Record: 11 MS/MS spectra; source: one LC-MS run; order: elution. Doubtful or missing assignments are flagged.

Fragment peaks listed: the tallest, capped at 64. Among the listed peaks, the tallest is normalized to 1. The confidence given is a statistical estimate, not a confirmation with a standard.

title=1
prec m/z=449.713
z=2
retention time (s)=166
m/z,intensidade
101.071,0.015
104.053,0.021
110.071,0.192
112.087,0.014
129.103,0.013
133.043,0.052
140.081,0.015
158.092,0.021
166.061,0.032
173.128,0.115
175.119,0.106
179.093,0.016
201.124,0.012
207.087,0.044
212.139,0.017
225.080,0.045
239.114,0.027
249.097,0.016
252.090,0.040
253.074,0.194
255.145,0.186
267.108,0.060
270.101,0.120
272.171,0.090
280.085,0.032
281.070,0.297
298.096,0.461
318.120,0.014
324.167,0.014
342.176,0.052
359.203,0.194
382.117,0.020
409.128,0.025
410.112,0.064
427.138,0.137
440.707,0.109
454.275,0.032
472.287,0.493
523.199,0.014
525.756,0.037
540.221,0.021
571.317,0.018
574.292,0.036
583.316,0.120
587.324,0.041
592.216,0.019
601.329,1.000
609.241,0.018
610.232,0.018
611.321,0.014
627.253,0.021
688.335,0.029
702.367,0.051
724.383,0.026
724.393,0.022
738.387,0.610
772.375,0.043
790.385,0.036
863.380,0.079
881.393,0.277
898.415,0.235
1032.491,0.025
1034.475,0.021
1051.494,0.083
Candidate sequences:
  C[Carbamidomethyl]HELSPR (prob. 99%)
Fragment assignments: 110.071 = imm. H; 112.087 = imm. R-NH3; 133.043 = a1; 158.092 = y1-NH3; 173.128 = int(LS-CO); 175.119 = y1; 201.124 = int(LS); 239.114 = int(HE-CO); 249.097 = int(HE-H2O); 255.145 = y2-NH3; 267.108 = int(HE); 270.101 = a2; 272.171 = y2; 280.085 = b2-H2O; 298.096 = b2; 342.176 = y3-NH3; 359.203 = y3; 409.128 = b3-H2O; 427.138 = b3; 440.707 = p-H2O^2; 454.275 = y4-H2O; 472.287 = y4; 540.221 = b4; 583.316 = y5-H2O; 601.329 = y5; 609.241 = b5-H2O; 627.253 = b5; 738.387 = y6; 898.415 = p

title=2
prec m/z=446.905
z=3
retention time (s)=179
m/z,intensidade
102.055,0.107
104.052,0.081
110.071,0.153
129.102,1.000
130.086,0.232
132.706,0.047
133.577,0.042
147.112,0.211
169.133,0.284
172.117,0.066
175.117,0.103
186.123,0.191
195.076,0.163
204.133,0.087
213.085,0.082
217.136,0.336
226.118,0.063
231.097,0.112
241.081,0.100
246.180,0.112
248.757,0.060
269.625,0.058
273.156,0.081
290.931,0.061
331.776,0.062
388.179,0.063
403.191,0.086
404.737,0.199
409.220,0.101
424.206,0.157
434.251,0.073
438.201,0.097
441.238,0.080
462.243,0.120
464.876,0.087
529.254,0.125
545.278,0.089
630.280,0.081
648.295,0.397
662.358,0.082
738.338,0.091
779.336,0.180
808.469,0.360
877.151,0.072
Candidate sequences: unknown

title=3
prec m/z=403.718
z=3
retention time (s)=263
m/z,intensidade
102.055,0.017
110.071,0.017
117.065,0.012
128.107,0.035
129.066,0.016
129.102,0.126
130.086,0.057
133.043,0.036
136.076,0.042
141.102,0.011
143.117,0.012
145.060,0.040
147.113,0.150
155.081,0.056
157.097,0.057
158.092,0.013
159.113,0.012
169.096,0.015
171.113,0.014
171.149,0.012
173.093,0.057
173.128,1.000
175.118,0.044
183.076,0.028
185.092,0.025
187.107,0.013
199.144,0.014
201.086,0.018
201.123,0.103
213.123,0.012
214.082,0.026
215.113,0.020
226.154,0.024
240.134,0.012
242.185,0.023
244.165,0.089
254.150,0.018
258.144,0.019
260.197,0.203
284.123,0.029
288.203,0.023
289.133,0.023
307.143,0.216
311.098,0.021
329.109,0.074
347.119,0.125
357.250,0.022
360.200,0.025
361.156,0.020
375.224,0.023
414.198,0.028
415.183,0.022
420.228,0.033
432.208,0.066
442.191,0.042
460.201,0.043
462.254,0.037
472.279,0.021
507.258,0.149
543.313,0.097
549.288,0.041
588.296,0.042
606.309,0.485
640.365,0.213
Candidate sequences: unassigned

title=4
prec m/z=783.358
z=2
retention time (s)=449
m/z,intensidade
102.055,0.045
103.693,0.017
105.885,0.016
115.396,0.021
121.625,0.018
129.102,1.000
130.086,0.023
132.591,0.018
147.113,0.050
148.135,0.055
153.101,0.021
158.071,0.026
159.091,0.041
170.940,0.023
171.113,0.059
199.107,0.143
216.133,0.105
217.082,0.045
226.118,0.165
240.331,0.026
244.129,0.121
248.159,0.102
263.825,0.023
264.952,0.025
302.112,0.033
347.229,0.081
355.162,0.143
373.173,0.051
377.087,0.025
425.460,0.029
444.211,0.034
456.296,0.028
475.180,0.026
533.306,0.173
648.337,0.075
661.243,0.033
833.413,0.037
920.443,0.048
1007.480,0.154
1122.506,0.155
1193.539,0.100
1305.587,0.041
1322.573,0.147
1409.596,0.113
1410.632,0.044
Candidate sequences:
  KEDAKGMEDEGQTK (prob. 65%)
  none of these (prob. 35%)
Fragment assignments: 102.055 = imm. E; 129.102 = y1-H2O; 130.086 = y1-NH3; 147.113 = y1; 248.159 = y2; 355.162 = b3-H2O; 373.173 = b3; 444.211 = b4; 1122.506 = y10; 1193.539 = y11

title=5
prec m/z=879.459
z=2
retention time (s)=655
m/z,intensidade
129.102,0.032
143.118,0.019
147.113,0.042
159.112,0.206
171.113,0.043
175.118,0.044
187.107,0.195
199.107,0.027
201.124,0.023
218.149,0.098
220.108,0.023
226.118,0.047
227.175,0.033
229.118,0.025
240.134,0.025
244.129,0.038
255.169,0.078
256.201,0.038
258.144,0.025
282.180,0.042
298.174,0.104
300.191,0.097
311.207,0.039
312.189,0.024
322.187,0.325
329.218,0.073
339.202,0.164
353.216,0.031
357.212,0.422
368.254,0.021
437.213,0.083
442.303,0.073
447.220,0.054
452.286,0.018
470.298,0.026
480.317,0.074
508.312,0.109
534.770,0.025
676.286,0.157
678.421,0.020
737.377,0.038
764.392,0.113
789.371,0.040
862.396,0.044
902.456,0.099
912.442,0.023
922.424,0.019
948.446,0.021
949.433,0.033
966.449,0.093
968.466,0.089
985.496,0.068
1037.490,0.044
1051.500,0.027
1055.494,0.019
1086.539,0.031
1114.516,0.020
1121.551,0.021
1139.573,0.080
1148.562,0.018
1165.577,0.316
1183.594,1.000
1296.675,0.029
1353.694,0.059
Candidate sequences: unidentified

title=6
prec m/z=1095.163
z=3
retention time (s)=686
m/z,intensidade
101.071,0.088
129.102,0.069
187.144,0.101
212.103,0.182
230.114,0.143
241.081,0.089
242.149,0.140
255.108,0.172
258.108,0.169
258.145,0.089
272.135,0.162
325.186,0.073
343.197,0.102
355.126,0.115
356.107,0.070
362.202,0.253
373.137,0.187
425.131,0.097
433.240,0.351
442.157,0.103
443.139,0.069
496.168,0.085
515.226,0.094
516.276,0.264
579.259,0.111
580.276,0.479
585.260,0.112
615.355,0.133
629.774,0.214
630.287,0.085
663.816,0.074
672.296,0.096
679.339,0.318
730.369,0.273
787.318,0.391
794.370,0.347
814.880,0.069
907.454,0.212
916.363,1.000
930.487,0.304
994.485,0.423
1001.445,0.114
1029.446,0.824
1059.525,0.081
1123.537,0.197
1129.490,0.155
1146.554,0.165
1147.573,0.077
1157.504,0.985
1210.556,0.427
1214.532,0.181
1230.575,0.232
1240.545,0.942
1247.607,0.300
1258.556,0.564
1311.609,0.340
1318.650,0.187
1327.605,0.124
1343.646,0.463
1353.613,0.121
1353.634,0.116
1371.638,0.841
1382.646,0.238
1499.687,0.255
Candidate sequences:
  DRPSESDELQTIQEDSAATSESLDVM[Oxidation]ASQK (prob. 99%)
Fragment assignments: 101.071 = imm. Q; 129.102 = y1-H2O; 212.103 = int(QT-H2O); 230.114 = int(QT); 242.149 = int(LQ); 255.108 = b2-NH3; 258.108 = int(QE); 258.145 = y2-NH3; 272.135 = b2; 325.186 = int(LQT-H2O); 343.197 = int(LQT); 355.126 = int(QED-H2O); 362.202 = y3; 373.137 = int(QED); 433.240 = y4; 515.226 = b9^2; 516.276 = y5-CH4SO; 579.259 = b10^2; 580.276 = y5; 585.260 = b5; 629.774 = b11^2; 672.296 = b6; 679.339 = y6; 730.369 = y7-CH4SO; 787.318 = b7; 794.370 = y7; 814.880 = b14^2; 907.454 = y8; 916.363 = b8; 930.487 = y9-CH4SO; 994.485 = y9; 1029.446 = b9; 1059.525 = y10-CH4SO; 1123.537 = y10; 1157.504 = b10; 1210.556 = y11; 1240.545 = b11-H2O; 1247.607 = y12-CH4SO; 1258.556 = b11; 1311.609 = y12; 1318.650 = y13-CH4SO; 1343.646 = a12; 1353.634 = b12-H2O; 1371.638 = b12; 1382.646 = y13; 1499.687 = b13

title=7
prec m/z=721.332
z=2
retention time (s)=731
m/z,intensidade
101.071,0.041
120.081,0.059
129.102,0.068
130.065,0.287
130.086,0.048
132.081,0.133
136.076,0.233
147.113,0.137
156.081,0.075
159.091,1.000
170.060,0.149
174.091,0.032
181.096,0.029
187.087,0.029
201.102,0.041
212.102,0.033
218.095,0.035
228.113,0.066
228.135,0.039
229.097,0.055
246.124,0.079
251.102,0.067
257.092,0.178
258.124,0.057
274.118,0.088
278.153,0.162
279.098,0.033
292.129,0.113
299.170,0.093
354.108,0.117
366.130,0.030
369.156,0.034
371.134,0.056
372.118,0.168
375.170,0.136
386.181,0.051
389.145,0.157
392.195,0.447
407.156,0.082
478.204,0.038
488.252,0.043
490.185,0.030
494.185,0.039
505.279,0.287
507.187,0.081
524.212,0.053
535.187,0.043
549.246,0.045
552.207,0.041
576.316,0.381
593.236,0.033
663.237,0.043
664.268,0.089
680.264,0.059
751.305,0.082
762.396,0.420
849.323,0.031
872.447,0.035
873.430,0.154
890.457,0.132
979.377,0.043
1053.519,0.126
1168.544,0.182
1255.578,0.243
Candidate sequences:
  WSDYQWAINMK (prob. 99%)
Fragment assignments: 101.071 = imm. Q; 129.102 = y1-H2O; 130.086 = y1-NH3; 136.076 = imm. Y; 147.113 = y1; 159.091 = imm. W; 228.135 = int(IN); 246.124 = a2; 251.102 = int(DY-CO); 258.124 = int(WA); 274.118 = b2; 278.153 = y2; 279.098 = int(DY); 292.129 = int(YQ); 299.170 = int(AIN); 366.130 = int(SDY); 371.134 = b3-H2O; 375.170 = y3-NH3; 386.181 = int(QWA); 389.145 = b3; 392.195 = y3; 407.156 = int(DYQ); 478.204 = int(YQW); 488.252 = y4-NH3; 494.185 = int(SDYQ); 505.279 = y4; 524.212 = a4; 549.246 = int(YQWA); 552.207 = b4; 576.316 = y5; 593.236 = int(DYQW); 663.237 = b5-NH3; 680.264 = b5; 762.396 = y6; 849.323 = b6-NH3; 873.430 = y7-NH3; 890.457 = y7; 1053.519 = y8; 1168.544 = y9; 1255.578 = y10

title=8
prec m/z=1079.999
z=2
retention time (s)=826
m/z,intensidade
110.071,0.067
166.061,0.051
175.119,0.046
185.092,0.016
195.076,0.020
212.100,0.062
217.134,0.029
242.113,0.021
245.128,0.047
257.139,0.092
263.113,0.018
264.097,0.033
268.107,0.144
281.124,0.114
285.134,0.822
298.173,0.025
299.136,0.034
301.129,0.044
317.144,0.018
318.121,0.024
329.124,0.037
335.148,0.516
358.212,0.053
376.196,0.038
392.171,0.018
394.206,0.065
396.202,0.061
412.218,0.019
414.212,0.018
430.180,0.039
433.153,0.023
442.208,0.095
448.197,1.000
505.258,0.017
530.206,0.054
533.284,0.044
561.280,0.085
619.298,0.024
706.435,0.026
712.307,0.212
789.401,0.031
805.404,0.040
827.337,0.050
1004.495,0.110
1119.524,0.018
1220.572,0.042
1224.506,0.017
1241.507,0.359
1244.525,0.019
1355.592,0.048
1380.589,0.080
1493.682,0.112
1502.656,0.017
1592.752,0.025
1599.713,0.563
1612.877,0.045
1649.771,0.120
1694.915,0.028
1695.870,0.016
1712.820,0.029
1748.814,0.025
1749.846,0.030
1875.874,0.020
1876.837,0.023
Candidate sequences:
  FHYLPFLPSTEDVYDC[Carbamidomethyl]R (prob. 99%)
Fragment assignments: 110.071 = imm. H; 175.119 = y1; 185.092 = int(PS); 217.134 = int(PF-CO); 245.128 = int(PF); 257.139 = a2; 285.134 = b2; 298.173 = int(LPS); 301.129 = int(HY); 318.121 = y2-NH3; 335.148 = y2; 358.212 = int(LPF); 414.212 = int(HYL); 433.153 = y3-NH3; 448.197 = b3; 530.206 = int(PSTED); 533.284 = a4; 561.280 = b4; 712.307 = y5; 805.404 = b6; 827.337 = y6; 1241.507 = y10

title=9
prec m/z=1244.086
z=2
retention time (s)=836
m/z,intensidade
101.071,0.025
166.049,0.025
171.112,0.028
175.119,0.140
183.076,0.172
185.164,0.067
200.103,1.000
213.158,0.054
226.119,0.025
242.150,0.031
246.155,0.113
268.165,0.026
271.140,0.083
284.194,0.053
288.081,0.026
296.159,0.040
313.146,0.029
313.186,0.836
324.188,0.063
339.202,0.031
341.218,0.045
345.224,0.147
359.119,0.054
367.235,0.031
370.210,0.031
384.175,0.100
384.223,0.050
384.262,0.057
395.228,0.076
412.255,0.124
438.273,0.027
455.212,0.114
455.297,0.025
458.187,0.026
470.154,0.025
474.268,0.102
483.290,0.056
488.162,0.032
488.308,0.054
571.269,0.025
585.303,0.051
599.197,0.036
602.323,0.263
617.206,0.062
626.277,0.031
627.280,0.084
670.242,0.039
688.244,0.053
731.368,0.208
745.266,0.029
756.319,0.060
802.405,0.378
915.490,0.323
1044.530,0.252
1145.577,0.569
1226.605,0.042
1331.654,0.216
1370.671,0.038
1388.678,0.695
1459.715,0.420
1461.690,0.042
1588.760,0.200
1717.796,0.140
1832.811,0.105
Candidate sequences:
  AQLVAGDDEEAGWTELAEQEVAR (prob. 99%)
Fragment assignments: 101.071 = imm. Q; 171.112 = int(VA); 175.119 = y1; 183.076 = b2-NH3; 185.164 = int(LV-CO); 200.103 = b2; 213.158 = int(LV); 242.150 = int(QL); 246.155 = y2; 288.081 = int(GDD); 296.159 = b3-NH3; 313.186 = b3; 341.218 = int(QLV); 345.224 = y3; 359.119 = int(AGDD); 384.262 = a4; 395.228 = b4-NH3; 412.255 = b4; 455.297 = a5; 458.187 = int(AEQE); 474.268 = y4; 483.290 = b5; 585.303 = y5-NH3; 602.323 = y5; 731.368 = y6; 802.405 = y7; 915.490 = y8; 1044.530 = y9; 1145.577 = y10; 1331.654 = y11; 1370.671 = y12-H2O; 1388.678 = y12; 1459.715 = y13; 1588.760 = y14; 1717.796 = y15; 1832.811 = y16

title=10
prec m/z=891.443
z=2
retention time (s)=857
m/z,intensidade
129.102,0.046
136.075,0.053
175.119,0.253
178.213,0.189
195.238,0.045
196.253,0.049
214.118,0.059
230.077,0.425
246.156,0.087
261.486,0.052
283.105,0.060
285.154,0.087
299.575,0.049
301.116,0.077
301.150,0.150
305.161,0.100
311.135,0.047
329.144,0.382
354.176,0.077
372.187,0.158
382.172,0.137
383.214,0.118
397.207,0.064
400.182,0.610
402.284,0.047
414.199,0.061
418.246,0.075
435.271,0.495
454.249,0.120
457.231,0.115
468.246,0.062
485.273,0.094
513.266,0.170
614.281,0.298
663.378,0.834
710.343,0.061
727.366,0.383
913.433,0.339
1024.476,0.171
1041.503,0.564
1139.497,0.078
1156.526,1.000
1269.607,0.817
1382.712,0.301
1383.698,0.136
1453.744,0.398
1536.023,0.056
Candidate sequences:
  DGGVAIIDQWIC[Carbamidomethyl]AHAR (prob. 99%)
Fragment assignments: 175.119 = y1; 214.118 = int(GGV); 230.077 = b3; 246.156 = y2; 285.154 = int(GGVA); 301.150 = a4; 311.135 = b4-H2O; 329.144 = b4; 372.187 = a5; 382.172 = b5-H2O; 383.214 = y3; 400.182 = b5; 454.249 = y4; 485.273 = a6; 513.266 = b6; 614.281 = y5; 710.343 = y6-NH3; 727.366 = y6; 1024.476 = y8-NH3; 1041.503 = y8; 1139.497 = y9-NH3; 1156.526 = y9; 1269.607 = y10; 1453.744 = y12

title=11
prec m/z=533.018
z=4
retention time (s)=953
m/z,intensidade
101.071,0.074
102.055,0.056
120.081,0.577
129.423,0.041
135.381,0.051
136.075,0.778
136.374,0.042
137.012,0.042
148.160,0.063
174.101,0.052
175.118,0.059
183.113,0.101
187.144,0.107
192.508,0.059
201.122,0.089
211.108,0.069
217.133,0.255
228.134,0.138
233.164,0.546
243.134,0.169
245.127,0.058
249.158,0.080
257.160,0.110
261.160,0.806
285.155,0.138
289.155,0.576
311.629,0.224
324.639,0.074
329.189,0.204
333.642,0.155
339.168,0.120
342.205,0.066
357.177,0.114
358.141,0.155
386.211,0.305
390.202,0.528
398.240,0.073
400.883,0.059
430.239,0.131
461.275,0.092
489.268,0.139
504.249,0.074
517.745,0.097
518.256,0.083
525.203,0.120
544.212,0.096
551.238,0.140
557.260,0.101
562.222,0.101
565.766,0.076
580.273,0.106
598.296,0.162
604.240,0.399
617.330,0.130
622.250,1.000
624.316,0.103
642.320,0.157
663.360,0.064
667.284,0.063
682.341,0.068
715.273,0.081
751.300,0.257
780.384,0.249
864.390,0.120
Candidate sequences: none found

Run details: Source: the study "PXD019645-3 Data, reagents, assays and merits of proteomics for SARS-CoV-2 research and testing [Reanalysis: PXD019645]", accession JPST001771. Sample conditions: material: cells. Digestion was done with trypsin. Note that the instrument was Orbitrap Fusion Lumos.